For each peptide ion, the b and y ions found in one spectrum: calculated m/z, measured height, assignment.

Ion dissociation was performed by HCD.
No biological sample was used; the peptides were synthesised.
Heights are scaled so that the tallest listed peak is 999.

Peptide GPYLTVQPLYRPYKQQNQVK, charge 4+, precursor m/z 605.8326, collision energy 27
147.113	20	y1
155.081	210	b2
318.145	300	b3
431.229	70	b4
532.277	50	b5
554.642	140	y13+++
597.328	70	y14+++
602.330	20	b15+++
616.341	20	y5
630.351	60	y15+++
631.345	30	b6
644.860	10	y10++
664.034	220	y16+++
701.729	190	y17+++
726.391	50	y11++
744.400	20	y6
756.083	100	y18+++
759.404	20	b7
782.933	30	y12++
831.460	999	y13++
895.489	230	y14++
945.023	70	y15++
995.547	90	y16++
1052.089	10	y17++

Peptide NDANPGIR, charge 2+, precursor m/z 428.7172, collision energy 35
175.119	280	y1
221.642	110	y4++
230.077	390	b2
288.203	30	y2
301.114	200	b3
345.224	100	y3
442.277	999	y4
556.320	470	y5
627.357	609	y6
742.384	170	y7

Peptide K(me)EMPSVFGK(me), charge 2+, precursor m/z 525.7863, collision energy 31
161.128	230	y1
218.150	330	y2
272.160	260	b2
324.689	30	y6++
365.218	300	y3
390.210	10	y7++
403.201	200	b3
464.287	60	y4
551.319	60	y5
587.286	60	b5
648.372	999	y6
686.354	210	b6
779.412	709	y7
833.423	120	b7
890.444	200	b8
908.455	769	y8

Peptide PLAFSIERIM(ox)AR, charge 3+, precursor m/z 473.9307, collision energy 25
211.144	140	b2
282.181	50	b3
331.692	10	y5++
496.271	60	y8++
569.805	180	y9++
605.324	999	y10++
661.866	450	y11++
662.377	280	y5

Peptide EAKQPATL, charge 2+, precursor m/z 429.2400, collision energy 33
132.102	793	y1
201.087	22	b2
233.150	999	y2
277.650	11	b5++
329.182	76	b3
401.239	174	y4
457.241	380	b4
554.293	22	b5
625.330	87	b6
657.393	76	y6
726.378	33	b7
728.430	22	y7

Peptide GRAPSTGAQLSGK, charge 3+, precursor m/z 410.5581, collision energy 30
147.113	260	y1
204.134	500	y2
214.130	180	b2
266.658	40	y5++
285.167	729	b3
291.166	969	y3
302.177	60	y6++
314.164	80	b7++
349.683	50	b8++
382.220	50	b4
404.250	999	y4
469.252	559	b5
470.254	120	b10++
532.309	450	y5
570.299	200	b6
603.346	430	y6
627.321	609	b7
660.367	839	y7
698.358	220	b8
761.415	130	y8
826.417	130	b9

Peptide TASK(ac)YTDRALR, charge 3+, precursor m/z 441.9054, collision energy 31
173.092	90	b2
175.119	90	y1
258.174	120	y4++
315.688	10	y5++
359.240	20	y3
366.212	40	y6++
447.743	200	y7++
515.341	40	y4
532.796	130	y8++
576.312	999	y9++
611.831	290	y10++

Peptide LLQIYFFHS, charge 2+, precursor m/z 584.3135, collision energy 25
106.050	50	y1
227.175	599	b2
243.109	190	y2
350.658	100	y5++
355.234	719	b3
390.177	230	y3
468.318	130	b4
471.229	330	y7++
527.771	140	y8++
537.246	390	y4
700.309	899	y5
813.393	939	y6
941.452	999	y7
1054.536	130	y8

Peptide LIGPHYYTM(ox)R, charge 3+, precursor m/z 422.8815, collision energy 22
227.175	70	b2
443.697	170	y6++
492.224	50	y7++
520.735	999	y8++
577.277	370	y9++
586.265	40	y4
749.329	50	y5
886.388	10	y6

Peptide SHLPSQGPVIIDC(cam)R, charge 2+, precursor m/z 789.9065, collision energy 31
175.119	20	y1
225.098	799	b2
335.150	330	y2
338.182	739	b3
450.177	30	y3
563.261	50	y4
621.319	80	y11++
650.326	20	b6
676.345	30	y5
677.861	90	y12++
707.347	20	b7
872.466	80	y7
929.487	150	y8
1016.552	20	b10
1057.546	30	y9
1144.578	60	y10
1241.631	999	y11
1244.663	30	b12
1354.715	100	y12

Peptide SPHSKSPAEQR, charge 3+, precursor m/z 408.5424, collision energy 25
175.119	150	y1
185.092	350	b2
269.143	200	b5++
300.659	999	y5++
303.178	250	y2
312.659	50	b6++
322.151	50	b3
344.175	200	y6++
408.222	400	y7++
432.220	400	y3
451.738	450	y8++
503.257	400	y4
520.268	999	y9++
537.278	50	b5
600.310	500	y5
687.342	150	y6
902.469	50	y8